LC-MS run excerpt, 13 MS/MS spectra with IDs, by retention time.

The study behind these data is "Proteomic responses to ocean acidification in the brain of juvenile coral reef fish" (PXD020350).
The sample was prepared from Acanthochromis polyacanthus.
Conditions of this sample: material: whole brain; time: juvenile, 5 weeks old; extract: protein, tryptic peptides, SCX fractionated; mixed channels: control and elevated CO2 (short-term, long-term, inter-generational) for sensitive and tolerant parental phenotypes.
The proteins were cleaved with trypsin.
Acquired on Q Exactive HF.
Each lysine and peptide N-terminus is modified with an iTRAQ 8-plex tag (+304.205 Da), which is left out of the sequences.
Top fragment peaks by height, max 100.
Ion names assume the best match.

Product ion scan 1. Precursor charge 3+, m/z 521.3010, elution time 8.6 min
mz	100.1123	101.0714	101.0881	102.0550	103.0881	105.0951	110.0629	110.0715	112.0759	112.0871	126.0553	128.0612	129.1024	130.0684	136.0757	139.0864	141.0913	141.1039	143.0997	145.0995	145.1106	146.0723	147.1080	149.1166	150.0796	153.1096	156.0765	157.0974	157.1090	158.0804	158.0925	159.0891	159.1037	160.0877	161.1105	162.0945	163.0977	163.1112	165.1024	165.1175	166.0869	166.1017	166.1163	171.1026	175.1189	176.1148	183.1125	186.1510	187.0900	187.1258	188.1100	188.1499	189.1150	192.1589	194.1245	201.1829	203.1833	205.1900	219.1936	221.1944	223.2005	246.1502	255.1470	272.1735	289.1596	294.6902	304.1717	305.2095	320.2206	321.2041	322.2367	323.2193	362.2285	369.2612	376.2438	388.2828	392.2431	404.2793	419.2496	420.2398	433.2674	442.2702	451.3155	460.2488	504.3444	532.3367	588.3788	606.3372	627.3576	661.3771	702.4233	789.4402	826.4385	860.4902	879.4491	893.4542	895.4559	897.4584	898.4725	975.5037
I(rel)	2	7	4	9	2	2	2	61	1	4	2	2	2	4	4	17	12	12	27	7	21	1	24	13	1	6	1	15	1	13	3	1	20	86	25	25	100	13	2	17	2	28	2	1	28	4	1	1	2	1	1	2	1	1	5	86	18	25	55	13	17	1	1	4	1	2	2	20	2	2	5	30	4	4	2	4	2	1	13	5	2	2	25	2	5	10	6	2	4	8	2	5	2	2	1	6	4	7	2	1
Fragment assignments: y_1 +K = 451.3155, y_2 +H = 588.3788, y_2(2+) = 294.6902, y_3 +N = 702.4233, b_1 +N = 419.2496, b_2 +L = 532.3367, b_3 +E = 661.3771, b_4 +Q = 789.4402, b_5 +A = 860.4902, a_2 = 504.3444, imm. Q = 101.0714, imm. E = 102.0550, imm. H = 110.0715, intact tag = 305.2095
Best candidate: NLEQANHK (highly likely, 90%)
Elemental formula: C53[13C]14H112N20[15N]2O20 | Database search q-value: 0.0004 | Stretches of unproven order: none

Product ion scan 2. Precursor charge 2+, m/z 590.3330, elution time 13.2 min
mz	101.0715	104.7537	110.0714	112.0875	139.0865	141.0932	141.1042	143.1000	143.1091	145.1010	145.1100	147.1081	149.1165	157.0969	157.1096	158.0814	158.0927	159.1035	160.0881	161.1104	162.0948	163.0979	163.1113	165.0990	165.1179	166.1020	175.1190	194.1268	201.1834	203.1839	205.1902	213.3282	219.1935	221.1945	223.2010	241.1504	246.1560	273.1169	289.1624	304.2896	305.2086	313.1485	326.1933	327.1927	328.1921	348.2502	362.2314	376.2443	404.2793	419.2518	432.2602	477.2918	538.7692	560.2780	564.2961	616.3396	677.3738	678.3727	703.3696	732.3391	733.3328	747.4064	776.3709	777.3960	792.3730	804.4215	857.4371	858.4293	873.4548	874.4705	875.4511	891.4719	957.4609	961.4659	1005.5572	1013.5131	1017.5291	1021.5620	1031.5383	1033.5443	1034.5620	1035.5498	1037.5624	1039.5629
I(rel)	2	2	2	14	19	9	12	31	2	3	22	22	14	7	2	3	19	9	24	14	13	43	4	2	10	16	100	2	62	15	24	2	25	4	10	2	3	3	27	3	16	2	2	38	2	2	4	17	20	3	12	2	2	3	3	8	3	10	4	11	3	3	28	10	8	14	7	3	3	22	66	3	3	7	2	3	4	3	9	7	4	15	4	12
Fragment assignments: y_1 +R = 175.1190, y_5 = 616.3396, y_6 +S = 703.3696, y_7 +T = 804.4215, b_1 +A = 376.2443, b_2 +T = 477.2918, b_4 +SN = 678.3727, b_7 +VLD = 1005.5572, y_1-H2O = 157.1096, y_1-NH3 = 158.0927, y_2-NH3 = 273.1169, a_1 = 348.2502, imm. R-NH3 = 112.0875
Best candidate: ATSNVLDR (almost certain, 98%)
Elemental formula: C42[13C]7H86N15[15N]O17 | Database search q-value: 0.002 | Stretches of unproven order: V5-D7

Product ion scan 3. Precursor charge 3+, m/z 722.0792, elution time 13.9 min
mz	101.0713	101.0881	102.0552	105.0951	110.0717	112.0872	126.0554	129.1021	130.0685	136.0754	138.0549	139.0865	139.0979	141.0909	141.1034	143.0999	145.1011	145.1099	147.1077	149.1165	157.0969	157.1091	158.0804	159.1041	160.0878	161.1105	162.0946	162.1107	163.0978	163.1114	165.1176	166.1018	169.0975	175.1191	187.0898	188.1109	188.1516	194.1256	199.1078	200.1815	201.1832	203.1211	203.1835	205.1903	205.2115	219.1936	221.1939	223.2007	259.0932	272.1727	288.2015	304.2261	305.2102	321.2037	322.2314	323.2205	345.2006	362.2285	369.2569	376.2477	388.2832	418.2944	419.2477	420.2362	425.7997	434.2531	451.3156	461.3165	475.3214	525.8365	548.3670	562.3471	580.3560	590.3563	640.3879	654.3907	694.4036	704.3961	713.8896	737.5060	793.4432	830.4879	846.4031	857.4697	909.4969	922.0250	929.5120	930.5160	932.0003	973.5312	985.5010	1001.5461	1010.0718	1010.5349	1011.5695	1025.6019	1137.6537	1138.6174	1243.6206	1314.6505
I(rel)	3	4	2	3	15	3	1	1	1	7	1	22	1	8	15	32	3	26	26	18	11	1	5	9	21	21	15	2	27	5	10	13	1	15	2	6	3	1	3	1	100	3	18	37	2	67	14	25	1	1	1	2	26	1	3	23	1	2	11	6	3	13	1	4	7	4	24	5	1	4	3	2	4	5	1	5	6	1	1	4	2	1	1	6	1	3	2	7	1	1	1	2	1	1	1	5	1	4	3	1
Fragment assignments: y_1 +K = 451.3156, y_2 +E = 580.3560, y_3 +N = 694.4036, y_4 +Y = 857.4697, y_5 +Q = 985.5010, y_7 +EE = 1243.6206, y_8 +A = 1314.6505, b_1 +K = 737.5060, b_1(2+) = 369.2569, b_2(2+) +I = 425.7997, b_3(2+) +A = 461.3165, b_4(2+) +E = 525.8365, b_5(2+) +E = 590.3563, b_6(2+) +Q = 654.3907, y_2-H2O = 562.3471, y_4-H2O(2+) = 420.2362, imm. Q = 101.0713, imm. E = 102.0552, imm. Y = 136.0754, intact tag = 305.2102
Best candidate: KIAEEQYNEK (highly likely, 90%)
Elemental formula: C75[13C]21H158N23[15N]3O29 | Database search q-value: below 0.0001 | Stretches of unproven order: none

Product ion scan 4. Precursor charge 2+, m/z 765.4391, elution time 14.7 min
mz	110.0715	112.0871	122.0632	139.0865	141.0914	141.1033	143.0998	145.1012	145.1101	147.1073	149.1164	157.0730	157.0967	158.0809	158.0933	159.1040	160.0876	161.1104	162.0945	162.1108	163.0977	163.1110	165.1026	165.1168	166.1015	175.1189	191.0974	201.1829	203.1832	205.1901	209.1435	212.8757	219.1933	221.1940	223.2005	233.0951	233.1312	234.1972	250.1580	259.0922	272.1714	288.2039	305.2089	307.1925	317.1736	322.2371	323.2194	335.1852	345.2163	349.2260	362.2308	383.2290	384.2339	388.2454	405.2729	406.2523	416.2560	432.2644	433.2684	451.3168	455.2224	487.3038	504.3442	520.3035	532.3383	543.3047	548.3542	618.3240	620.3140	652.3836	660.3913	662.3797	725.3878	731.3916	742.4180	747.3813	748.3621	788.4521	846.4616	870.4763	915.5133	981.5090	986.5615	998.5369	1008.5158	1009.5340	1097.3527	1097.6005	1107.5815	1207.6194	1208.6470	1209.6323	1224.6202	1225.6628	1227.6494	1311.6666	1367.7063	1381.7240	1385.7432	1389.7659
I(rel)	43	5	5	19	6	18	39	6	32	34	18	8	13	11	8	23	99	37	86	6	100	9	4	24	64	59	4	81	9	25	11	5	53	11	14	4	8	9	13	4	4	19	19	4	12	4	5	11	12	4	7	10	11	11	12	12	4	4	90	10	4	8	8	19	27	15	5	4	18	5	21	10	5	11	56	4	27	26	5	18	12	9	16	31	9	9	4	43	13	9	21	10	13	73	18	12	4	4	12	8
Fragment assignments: y_1 +R = 175.1189, y_2 +L = 288.2039, y_3 +Q = 416.2560, y_4 +A = 487.3038, y_7 +PSA = 742.4180, y_8 +Q = 870.4763, y_9 +Q = 998.5369, y_10 +V = 1097.6005, b_1 +Q = 433.2684, b_2 +V = 532.3383, b_3 +Q = 660.3913, b_4 +Q = 788.4521, y_1-NH3 = 158.0933, y_7-NH3 = 725.3878, y_9-NH3 = 981.5090, b_9-NH3 = 1225.6628, a_1 = 405.2729, a_2 = 504.3442, internal PSAAQ = 455.2224, imm. R-NH3 = 112.0871, intact tag = 305.2089
Best candidate: QVQQPSAAQLR (almost certain, 99%)
Elemental formula: C58[13C]7H112N21[15N]O20 | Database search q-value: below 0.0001 | Stretches of unproven order: P5-A7

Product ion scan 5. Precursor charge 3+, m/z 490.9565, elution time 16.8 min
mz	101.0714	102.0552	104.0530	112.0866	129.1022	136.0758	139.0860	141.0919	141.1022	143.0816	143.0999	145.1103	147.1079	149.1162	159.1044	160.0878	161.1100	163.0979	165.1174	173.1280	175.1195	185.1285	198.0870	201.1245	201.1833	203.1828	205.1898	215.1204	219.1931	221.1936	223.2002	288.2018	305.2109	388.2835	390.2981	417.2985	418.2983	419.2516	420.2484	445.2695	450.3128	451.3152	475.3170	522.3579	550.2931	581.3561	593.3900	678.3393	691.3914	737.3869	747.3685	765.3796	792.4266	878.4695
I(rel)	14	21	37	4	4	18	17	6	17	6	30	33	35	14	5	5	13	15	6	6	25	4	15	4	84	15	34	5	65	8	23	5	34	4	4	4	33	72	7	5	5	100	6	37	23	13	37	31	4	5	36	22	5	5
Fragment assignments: y_1 +K = 451.3152, y_2 +A = 522.3579, y_3 +A = 593.3900, b_1 +N = 419.2516, b_2 +M = 550.2931, b_3 +Q = 678.3393, b_4 +S = 765.3796, b_5 +L = 878.4695, b_4-H2O = 747.3685, a_4 = 737.3869, imm. Q = 101.0714, imm. M = 104.0530, intact tag = 305.2109
Best candidate: NMQSLAAK (almost certain, 99%)
Elemental formula: C49[13C]14H111N17[15N]2O18S | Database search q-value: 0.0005 | Stretches of unproven order: none

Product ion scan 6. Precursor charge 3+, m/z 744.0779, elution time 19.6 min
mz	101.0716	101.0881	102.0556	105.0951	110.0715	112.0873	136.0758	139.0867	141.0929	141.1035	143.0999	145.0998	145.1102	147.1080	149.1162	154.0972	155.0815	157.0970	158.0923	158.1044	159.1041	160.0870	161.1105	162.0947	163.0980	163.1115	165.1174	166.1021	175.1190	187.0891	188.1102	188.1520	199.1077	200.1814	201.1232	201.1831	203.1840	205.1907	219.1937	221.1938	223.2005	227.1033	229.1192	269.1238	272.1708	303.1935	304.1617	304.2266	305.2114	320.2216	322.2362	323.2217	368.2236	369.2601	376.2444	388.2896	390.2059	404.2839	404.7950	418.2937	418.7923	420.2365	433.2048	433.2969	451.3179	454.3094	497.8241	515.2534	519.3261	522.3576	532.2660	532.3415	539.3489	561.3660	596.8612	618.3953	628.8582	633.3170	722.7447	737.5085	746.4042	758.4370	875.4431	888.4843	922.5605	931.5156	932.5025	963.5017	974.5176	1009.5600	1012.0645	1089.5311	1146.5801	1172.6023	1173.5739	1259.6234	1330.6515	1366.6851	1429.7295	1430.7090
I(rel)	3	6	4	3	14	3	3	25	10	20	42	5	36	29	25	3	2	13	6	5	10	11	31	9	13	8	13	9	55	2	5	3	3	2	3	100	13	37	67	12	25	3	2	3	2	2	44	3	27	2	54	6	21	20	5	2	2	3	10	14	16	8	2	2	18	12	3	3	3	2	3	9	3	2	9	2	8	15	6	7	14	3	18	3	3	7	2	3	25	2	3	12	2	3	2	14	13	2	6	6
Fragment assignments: y_1 +R = 175.1190, y_2 +E = 304.1617, y_3 +E = 433.2048, y_4 +V = 532.2660, y_5 +T = 633.3170, y_6 +L = 746.4042, y_7 +E = 875.4431, y_8 +V = 974.5176, y_9 +D = 1089.5311, b_1 +K = 737.5085, b_1(2+) = 369.2601, b_2(2+) +V = 418.7923, b_3(2+) +A = 454.3094, b_4(2+) +S = 497.8241, b_6(2+) +M(ox)D = 628.8582, y_1-NH3 = 158.0923, y_4-NH3 = 515.2534, y_12-CH4SO = 1330.6515, parent-CH4SO(3+) = 722.7447, imm. E = 102.0556, imm. R-NH3 = 112.0873, intact tag = 305.2114
Best candidate: KVASM(ox)DVELTVEER (almost certain, 99%)
Elemental formula: C81[13C]14H164N24[15N]2O32S | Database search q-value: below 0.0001 | Stretches of unproven order: none

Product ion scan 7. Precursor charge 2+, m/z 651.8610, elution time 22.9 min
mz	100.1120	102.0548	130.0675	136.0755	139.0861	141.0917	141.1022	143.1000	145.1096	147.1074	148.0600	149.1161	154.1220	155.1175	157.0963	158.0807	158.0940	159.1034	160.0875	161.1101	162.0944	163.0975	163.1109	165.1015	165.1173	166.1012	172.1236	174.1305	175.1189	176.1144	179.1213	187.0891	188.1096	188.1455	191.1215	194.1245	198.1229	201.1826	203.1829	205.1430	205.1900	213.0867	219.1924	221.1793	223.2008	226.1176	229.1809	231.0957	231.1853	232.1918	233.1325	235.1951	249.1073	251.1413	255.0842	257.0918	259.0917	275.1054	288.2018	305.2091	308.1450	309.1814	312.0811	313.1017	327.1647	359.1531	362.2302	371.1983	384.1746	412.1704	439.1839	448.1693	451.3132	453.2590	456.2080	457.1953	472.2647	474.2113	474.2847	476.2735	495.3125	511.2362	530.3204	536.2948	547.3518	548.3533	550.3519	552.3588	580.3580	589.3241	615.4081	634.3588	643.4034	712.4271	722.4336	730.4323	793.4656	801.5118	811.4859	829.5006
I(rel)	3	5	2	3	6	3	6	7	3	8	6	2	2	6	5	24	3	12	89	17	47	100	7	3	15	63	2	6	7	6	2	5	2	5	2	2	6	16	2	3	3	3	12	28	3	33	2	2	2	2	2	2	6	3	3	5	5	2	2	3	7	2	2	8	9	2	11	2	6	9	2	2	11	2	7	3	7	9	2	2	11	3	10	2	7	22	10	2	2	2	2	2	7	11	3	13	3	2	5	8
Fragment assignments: y_1 +E = 148.0600, y_2 +T = 249.1073, y_4 +PQ = 474.2113, b_1 +G = 362.2302, b_3 +PA = 530.3204, b_4 +I = 643.4034, b_5 +S = 730.4323, b_6 +V = 829.5006, y_2-H2O = 231.0957, y_3-H2O = 359.1531, y_4-H2O = 456.2080, y_4-NH3 = 457.1953, b_5-H2O = 712.4271, b_6-H2O = 811.4859, a_4 = 615.4081, a_6 = 801.5118, imm. E = 102.0548, intact tag = 305.2091
Best candidate: GPAISVPQTE (highly likely, 90%)
Elemental formula: C50[13C]7H95N14[15N]O19 | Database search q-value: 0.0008 | Stretches of unproven order: P2-A3, P7-Q8

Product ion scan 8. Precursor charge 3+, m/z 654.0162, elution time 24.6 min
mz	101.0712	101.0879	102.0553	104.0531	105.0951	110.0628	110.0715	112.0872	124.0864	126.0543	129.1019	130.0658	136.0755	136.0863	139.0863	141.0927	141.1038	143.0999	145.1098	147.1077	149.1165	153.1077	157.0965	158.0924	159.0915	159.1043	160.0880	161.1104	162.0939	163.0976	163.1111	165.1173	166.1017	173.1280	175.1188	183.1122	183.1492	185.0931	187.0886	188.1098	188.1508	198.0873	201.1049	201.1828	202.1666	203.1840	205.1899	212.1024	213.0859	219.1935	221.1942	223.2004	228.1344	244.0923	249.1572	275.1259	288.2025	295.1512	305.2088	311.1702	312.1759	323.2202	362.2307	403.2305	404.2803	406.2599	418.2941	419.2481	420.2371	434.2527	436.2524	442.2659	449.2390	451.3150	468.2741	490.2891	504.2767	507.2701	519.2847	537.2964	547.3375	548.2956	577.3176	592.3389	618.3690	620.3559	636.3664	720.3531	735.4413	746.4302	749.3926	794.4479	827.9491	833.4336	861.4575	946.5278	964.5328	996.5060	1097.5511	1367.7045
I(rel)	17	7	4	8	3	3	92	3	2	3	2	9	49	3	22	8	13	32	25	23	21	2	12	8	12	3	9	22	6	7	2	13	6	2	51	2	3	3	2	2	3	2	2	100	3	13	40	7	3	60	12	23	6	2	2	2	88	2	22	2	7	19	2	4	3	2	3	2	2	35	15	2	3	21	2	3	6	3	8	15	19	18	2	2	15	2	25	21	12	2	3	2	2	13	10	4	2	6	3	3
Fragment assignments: y_1 +R = 175.1188, y_2 +H = 312.1759, y_3 +H = 449.2390, y_4 +V = 548.2956, y_6 +GD = 720.3531, y_7 +I = 833.4336, y_8 +Y = 996.5060, y_9 +T = 1097.5511, b_1 +M = 436.2524, b_2 +T = 537.2964, b_3 +V = 636.3664, b_4 +V = 735.4413, b_6 +QT = 964.5328, y_1-NH3 = 158.0924, y_2-NH3 = 295.1512, b_2-H2O = 519.2847, b_3-H2O = 618.3690, b_6-H2O = 946.5278, imm. Q = 101.0712, imm. M = 104.0531, imm. H = 110.0715, imm. R-NH3 = 112.0872, imm. Y = 136.0755
Best candidate: MTVVQTYIGDVHHR (almost certain, 99%)
Elemental formula: C79[13C]7H138N25[15N]O24S | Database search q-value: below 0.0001 | Stretches of unproven order: G9-D10

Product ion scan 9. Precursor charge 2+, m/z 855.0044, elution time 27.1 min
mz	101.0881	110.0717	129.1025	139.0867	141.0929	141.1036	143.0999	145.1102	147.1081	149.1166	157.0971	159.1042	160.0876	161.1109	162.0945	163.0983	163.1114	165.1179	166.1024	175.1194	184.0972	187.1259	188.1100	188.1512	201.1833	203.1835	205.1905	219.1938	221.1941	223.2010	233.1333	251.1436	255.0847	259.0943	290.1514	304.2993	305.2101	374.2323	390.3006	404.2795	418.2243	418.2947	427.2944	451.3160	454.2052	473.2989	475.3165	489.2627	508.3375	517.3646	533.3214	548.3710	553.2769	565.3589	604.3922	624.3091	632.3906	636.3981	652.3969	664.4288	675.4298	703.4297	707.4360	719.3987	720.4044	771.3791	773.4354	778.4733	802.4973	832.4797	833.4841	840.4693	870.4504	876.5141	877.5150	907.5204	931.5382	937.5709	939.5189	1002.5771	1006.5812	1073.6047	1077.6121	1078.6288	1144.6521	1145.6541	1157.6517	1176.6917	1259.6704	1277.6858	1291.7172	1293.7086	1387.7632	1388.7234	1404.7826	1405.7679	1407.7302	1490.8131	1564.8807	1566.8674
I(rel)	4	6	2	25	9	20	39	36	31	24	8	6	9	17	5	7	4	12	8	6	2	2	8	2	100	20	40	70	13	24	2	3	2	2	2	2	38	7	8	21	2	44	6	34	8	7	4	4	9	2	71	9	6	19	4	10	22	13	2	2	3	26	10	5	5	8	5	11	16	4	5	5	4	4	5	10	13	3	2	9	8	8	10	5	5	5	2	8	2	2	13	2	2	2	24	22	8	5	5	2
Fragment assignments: y_1 +K = 451.3160, y_2 +G = 508.3375, y_3 +G = 565.3589, y_4 +A = 636.3981, y_5 +A = 707.4360, y_6 +A = 778.4733, y_7 +E = 907.5204, y_8 +V = 1006.5812, y_9 +A = 1077.6121, y_10 +V = 1176.6917, y_11 +D = 1291.7172, b_1 +I = 418.2947, b_2 +D = 533.3214, b_3 +V = 632.3906, b_4 +A = 703.4297, b_5 +V = 802.4973, b_6 +E = 931.5382, b_7 +A = 1002.5771, b_8 +A = 1073.6047, b_9 +A = 1144.6521, a_1 = 390.3006, a_3 = 604.3922, a_4 = 675.4298, intact tag = 305.2101, b_9+i = 1145.6541
Best candidate: IDVAVEAAAGGK (almost certain, 99%)
Elemental formula: C61[13C]14H129N19[15N]2O23 | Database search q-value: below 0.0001 | Stretches of unproven order: none

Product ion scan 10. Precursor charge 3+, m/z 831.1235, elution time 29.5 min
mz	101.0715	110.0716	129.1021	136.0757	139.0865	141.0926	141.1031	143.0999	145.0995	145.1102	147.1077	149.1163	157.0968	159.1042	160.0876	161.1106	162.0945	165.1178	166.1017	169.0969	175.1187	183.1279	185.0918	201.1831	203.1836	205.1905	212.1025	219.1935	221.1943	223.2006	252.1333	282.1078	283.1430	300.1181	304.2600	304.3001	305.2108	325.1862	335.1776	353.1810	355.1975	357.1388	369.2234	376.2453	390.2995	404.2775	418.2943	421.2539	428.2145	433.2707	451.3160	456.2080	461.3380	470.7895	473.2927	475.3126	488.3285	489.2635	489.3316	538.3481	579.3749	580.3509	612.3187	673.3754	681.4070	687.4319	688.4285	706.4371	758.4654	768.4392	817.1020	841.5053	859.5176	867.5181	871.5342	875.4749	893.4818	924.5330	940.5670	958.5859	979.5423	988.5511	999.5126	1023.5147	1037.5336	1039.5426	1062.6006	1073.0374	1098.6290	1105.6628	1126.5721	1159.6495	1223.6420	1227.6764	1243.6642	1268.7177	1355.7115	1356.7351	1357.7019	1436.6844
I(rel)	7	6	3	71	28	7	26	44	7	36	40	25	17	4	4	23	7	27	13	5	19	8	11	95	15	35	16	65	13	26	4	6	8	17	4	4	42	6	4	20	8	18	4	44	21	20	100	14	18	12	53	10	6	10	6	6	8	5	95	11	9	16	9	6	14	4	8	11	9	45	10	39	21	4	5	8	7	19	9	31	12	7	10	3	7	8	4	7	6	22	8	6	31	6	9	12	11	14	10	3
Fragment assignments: y_1 +K = 451.3160, y_2 +E = 580.3509, y_3 +T = 681.4070, y_4 +S = 768.4392, y_5 +V = 867.5181, y_6 +G = 924.5330, y_7 +D = 1039.5426, y_8 +S = 1126.5721, y_9 +P = 1223.6420, y_9(2+) = 612.3187, b_1 +A = 376.2453, b_2 +I = 489.3316, b_4 +PT = 687.4319, b_5 +A = 758.4654, b_6 +T = 859.5176, b_7 +V = 958.5859, b_8 +F = 1105.6628, b_9 +Y = 1268.7177, b_6-H2O = 841.5053, b_7-H2O = 940.5670, a_2 = 461.3380, internal PSD-H2O = 282.1078, internal PSD = 300.1181, internal PSDG = 357.1388, internal PSDGV = 456.2080, imm. Y = 136.0757, intact tag = 305.2108
Best candidate: AIPTATVFYPSDGVSTEK (almost certain, 99%)
Elemental formula: C99[13C]14H179N25[15N]2O35 | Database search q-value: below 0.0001 | Stretches of unproven order: P3-T4

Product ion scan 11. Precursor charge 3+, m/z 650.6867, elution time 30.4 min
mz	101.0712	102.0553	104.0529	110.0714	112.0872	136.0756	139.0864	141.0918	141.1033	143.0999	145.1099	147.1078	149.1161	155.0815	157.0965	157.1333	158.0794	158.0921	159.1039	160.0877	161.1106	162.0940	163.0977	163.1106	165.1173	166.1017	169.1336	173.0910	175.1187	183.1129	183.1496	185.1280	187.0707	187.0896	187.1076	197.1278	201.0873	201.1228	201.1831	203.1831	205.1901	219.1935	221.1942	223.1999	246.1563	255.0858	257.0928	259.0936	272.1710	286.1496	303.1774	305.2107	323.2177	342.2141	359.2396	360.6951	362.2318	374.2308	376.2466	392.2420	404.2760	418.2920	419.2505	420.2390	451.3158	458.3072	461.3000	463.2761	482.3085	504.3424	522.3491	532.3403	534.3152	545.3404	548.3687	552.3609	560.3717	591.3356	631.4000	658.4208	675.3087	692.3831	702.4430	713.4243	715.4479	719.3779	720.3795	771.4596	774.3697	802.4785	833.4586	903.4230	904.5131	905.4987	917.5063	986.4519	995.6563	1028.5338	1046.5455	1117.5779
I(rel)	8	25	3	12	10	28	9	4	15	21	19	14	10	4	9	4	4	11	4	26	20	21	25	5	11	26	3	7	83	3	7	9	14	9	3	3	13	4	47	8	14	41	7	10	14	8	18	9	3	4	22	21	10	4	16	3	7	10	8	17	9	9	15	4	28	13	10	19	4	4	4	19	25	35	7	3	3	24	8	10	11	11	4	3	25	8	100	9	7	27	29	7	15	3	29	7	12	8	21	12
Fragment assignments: y_1 +R = 175.1187, y_2 +A = 246.1563, y_3 +L = 359.2396, y_4 +V = 458.3072, y_5 +S = 545.3404, y_6 +L = 658.4208, y_7 +G = 715.4479, y_8 +S = 802.4785, y_9 +D = 917.5063, y_10 +E = 1046.5455, y_11 +A = 1117.5779, b_1 +S = 392.2420, b_2 +A = 463.2761, b_3 +A = 534.3152, b_4 +G = 591.3356, b_5 +E = 720.3795, b_6 +L = 833.4586, b_7 +A = 904.5131, y_1-NH3 = 158.0921, y_3-NH3 = 342.2141, y_10-H2O = 1028.5338, a_5 = 692.3831, imm. E = 102.0553, imm. R-NH3 = 112.0872, intact tag = 305.2107
Best candidate: SAAGELAEDSGLSVLAR (almost certain, 99%)
Elemental formula: C75[13C]7H140N23[15N]O30 | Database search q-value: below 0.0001 | Stretches of unproven order: none

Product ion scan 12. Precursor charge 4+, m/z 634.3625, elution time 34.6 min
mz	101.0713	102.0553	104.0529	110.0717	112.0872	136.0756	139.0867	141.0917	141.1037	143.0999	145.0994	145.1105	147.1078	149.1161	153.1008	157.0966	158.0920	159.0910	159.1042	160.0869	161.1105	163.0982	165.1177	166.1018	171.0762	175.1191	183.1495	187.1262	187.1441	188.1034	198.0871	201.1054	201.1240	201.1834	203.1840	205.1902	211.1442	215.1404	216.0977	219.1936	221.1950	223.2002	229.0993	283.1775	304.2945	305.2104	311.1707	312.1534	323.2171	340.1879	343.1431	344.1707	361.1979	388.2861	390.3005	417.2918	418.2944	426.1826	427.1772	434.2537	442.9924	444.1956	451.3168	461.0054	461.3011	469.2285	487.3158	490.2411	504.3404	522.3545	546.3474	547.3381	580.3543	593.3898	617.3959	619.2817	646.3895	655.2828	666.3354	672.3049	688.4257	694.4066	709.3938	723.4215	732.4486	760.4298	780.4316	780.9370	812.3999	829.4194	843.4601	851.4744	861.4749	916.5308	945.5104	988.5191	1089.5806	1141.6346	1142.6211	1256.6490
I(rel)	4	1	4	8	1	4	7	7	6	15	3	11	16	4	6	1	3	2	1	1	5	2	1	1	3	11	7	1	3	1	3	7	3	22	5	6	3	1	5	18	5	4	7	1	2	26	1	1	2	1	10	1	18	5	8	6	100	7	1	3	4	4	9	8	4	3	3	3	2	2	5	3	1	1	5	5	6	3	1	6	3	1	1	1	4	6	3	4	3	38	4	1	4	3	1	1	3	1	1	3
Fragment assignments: y_1 +R = 175.1191, y_2 +W = 361.1979, y_3 +E = 490.2411, y_4 +E = 619.2817, y_6 +PI = 829.4194, y_9(2+) +LAK = 723.4215, y_10(2+) +D = 780.9370, b_1 +I = 418.2944, b_3 +PM = 646.3895, b_4 +N = 760.4298, b_5 +T = 861.4749, b_7 +LD = 1089.5806, y_1-NH3 = 158.0920, y_2-NH3 = 344.1707, y_6-NH3 = 812.3999, b_5-H2O = 843.4601, a_1 = 390.3005, internal PIE = 340.1879, internal PMN = 343.1431, internal PIEE = 469.2285, internal PMNTLD = 672.3049, imm. E = 102.0553, imm. M = 104.0529, imm. R-NH3 = 112.0872, imm. W = 159.0910, intact tag = 305.2104
Best candidate: IPMNTLDLAKPIEEWR (almost certain, 99%)
Elemental formula: C101[13C]14H188N28[15N]2O31S | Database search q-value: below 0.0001 | Stretches of unproven order: P2-M3, L8-K10, P11-I12

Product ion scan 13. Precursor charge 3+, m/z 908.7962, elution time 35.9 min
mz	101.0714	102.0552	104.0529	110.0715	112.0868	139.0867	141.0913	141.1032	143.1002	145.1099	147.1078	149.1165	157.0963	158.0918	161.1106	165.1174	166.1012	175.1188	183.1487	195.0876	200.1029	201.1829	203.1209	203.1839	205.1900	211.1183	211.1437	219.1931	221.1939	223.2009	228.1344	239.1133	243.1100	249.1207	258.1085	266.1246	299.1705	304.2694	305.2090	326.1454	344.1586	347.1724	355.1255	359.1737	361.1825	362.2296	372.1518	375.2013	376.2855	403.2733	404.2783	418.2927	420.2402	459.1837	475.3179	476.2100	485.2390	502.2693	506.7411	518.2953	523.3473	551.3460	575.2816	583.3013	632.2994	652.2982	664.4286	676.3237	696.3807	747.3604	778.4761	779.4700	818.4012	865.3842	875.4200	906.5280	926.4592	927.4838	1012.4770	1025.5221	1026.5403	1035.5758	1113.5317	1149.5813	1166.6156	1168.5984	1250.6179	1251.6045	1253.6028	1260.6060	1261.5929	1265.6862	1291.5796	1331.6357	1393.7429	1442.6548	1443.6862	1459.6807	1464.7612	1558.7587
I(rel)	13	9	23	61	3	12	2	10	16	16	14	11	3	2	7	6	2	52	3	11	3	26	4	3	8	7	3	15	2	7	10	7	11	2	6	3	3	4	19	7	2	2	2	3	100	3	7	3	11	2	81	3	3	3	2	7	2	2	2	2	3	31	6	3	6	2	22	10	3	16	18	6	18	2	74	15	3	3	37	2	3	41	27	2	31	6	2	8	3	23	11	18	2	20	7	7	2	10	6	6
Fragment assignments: y_1 +R = 175.1188, y_3 +GE = 361.1825, y_4 +D = 476.2100, y_5 +V = 575.2816, y_6 +T = 676.3237, y_7 +A = 747.3604, y_8 +A = 818.4012, y_9 +G = 875.4200, y_10 +H = 1012.4770, y_10(2+) = 506.7411, y_11 +T = 1113.5317, y_12 +F = 1260.6060, y_13 +A = 1331.6357, y_14 +Q = 1459.6807, y_15 +V = 1558.7587, b_1 +V = 404.2783, b_2 +F = 551.3460, b_3 +L = 664.4286, b_4 +N = 778.4761, b_5 +Q = 906.5280, b_6 +E = 1035.5758, b_7 +M = 1166.6156, b_8 +V = 1265.6862, b_9 +Q = 1393.7429, b_10 +A = 1464.7612, y_1-NH3 = 158.0918, y_3-NH3 = 344.1586, y_4-NH3 = 459.1837, y_14-NH3 = 1442.6548, b_7-NH3 = 1149.5813, a_1 = 376.2855, a_2 = 523.3473, internal HG = 195.0876, internal QA = 200.1029, internal TH-CO = 211.1183, internal LN = 228.1344, internal TH = 239.1133, internal NQ = 243.1100, internal FT = 249.1207, internal QE = 258.1085, internal HGA = 266.1246, internal VQA = 299.1705, internal QAF = 347.1724, internal MVQ = 359.1737, internal NQE = 372.1518, internal FLN = 375.2013, imm. Q = 101.0714, imm. E = 102.0552, imm. M = 104.0529, imm. H = 110.0715, imm. R-NH3 = 112.0868
Best candidate: VFLNQEMVQAFTHGAATVDGER (almost certain, 99%)
Elemental formula: C112[13C]7H186N33[15N]O37S | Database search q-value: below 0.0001 | Stretches of unproven order: G20-E21